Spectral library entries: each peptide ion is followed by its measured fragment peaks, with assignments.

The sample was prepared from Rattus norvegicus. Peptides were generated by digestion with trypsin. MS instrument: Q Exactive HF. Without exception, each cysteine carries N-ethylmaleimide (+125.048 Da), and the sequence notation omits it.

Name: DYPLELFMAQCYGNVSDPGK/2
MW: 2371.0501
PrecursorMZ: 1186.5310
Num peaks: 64
175.118 9
183.148 22 int. PL-CO
199.143 10
204.134 10 y2
211.143 26 int. PL
243.134 8 int. LE
251.103 10 a2
279.097 8 b2
301.186 100 y3
302.475 6
328.186 19
340.186 67 int. PLE
376.148 16 b3
390.202 7 int. ELF
416.211 10 y4
441.270 14
453.270 30 int. PLEL
455.212 7
489.234 6 b4
503.243 26 y5
522.289 8
554.351 10
590.281 7 a5
600.353 11
602.316 11 y6
604.332 11
618.274 20 b5
655.367 7
703.370 7
716.353 7 y7
719.357 9
731.366 19 b6
740.424 19
773.387 19 y8
810.359 8
848.397 10
853.489 10
861.361 8
864.316 8
878.437 11 b7
936.439 15 y9
992.390 11
1048.507 26
1063.419 7
1161.595 11
1164.496 19 y10
1275.571 16
1276.615 11
1292.565 15 y11
1351.633 8
1363.588 30 y12
1386.671 12
1403.688 19
1494.628 20 y13
1495.632 20 y13 isotope
1502.771 22
1504.750 7
1615.829 8
1641.696 22 y14
1730.861 10
1754.775 8 y15
1755.798 10
1801.927 14
1802.903 8
Certainty: 99%

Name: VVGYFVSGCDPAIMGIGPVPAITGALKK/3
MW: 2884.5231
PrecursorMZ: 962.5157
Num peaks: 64
199.144 32 b2
219.149 5 int. FV-CO
221.091 6 int. GY
247.144 6 int. FV
254.149 6 int. GPV
256.165 29 b3
275.207 6 y2
282.181 11 int. PAI
311.137 5 int. YF
320.160 10 int. VGY
368.160 23 int. GYF
376.132 6
391.233 22 a4
419.228 9 b4
439.232 11
449.789 24 y9++
467.228 26 int. VGYF
470.241 6 int. PAIMG
488.144 9 int. SGCD
511.288 9 int. PAITGA
516.350 9 y5
521.277 5
538.302 12 a5
566.296 20 b5
576.360 5 y12++
583.324 6 int. PAIMGI
617.399 16 y6
624.372 7
625.272 6
656.234 12
665.362 6 b6
730.481 9 y7
734.272 5
752.472 8
769.318 16
837.467 8
867.528 11
868.020 14
868.381 6
877.510 5
898.570 82 y9
900.354 9
957.378 9
965.526 8
1015.458 6
1070.461 5
1094.694 54 y11
1111.088 7 y22++
1151.714 100 y12
1152.508 7 b10
1160.615 6 y23++
1224.683 7
1225.679 9
1264.806 12 y13
1320.598 22 b12
1321.530 7
1321.859 41
1322.842 25
1433.653 5
1452.859 45 y15
1565.941 6 y16
1566.958 7 y16 isotope
1734.044 9 y18
1735.038 10 y18 isotope
Certainty: 99%

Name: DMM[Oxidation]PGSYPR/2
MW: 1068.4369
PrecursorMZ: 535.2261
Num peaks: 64
84.045 6
84.081 24
86.097 52
88.040 4 a1
101.071 4
102.055 8
110.071 14
112.087 5 R-NH3 immonium
120.048 6
120.081 10
129.066 4
129.102 34
130.086 6
136.075 8 Y immonium
145.097 8
147.112 13
149.044 4
167.055 10
171.076 15
173.092 20
173.128 4
175.119 25 y1
187.143 5
199.180 6
204.134 5
215.138 4
216.098 4
219.079 26 a2
239.094 4
244.165 12
247.074 19 b2
255.144 9 y2-NH3
272.171 10 y2
281.051 5
286.176 12
299.061 39
330.110 11 b3-CH4SO
334.676 9
335.177 16
338.672 8 y6++
344.976 4
359.027 6
380.192 13 y7-CH4SO++
391.722 4
394.109 10 b3
403.187 4 y7-H2O++
412.190 4 y7++
415.036 11
416.260 8
448.265 4
503.225 11 prec-CH4SO++
522.264 4 y4
531.289 6
579.287 10 y5
668.346 11
669.348 17
676.340 100 y6
740.359 5
759.377 5 y7-CH4SO
782.433 8
823.374 4 y7
826.438 6
895.516 5
942.532 6
Certainty: 99%

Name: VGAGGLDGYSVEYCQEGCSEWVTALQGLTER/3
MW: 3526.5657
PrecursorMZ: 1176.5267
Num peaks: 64
254.150 4
258.111 3
258.158 4
286.150 3 y2-H2O
302.527 4
304.159 5 y2
328.188 4
357.122 4 int. CQ
369.191 4
405.208 24 y3
427.265 5 a6
441.269 4
455.265 3 b6
471.217 5
484.149 4
486.163 4 int. CQE
518.291 5 y4
543.183 4 int. CQEG
570.290 9 b7
575.314 46 y5
604.323 4
627.320 5 b8
686.345 9 y6-NH3
703.372 36 y6
705.370 3
740.411 6
762.372 4 a9
772.363 9 b9-H2O
790.372 12 b9
816.455 45 y7
848.395 4
853.495 4
859.392 6 b10-H2O
877.397 7 b10
887.494 36 y8
958.459 10 b11-H2O
970.532 3 y9-H2O
976.479 7 b11
988.540 100 y9
1048.513 11
1087.613 45 y10
1089.586 5
1105.514 16 b12
1161.584 4
1250.556 5 b13-H2O
1268.577 8 b13
1273.690 28 y11
1275.671 12
1331.667 4
1386.678 4
1402.737 8 y12
1403.719 12
1489.762 11 y13
1490.745 8
1496.639 4 b14
1502.773 12
1615.827 4
1625.689 4
1650.772 4
1730.872 7
1753.716 5 b16
1774.832 6 y15
1801.904 6
2254.870 4 b20
Certainty: 99%